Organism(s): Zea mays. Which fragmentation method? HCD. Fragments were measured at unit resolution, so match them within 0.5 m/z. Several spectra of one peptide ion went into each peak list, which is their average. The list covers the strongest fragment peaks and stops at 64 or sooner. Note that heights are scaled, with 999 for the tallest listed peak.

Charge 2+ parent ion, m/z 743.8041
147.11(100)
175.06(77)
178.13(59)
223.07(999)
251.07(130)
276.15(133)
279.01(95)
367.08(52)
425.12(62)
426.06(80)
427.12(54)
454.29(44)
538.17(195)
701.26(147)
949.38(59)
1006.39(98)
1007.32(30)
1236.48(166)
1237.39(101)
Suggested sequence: SYDDGTFYFDEK [confident, 99%]
Modifications: none
Assignments:
147.11	y1
223.07	a2
251.07	b2
276.15	y2
425.12	y6²⁺
538.17	b5 or y4
701.26	y5
1006.39	y8
1007.32	y8 13C
1236.48	y10
1237.39	y10 13C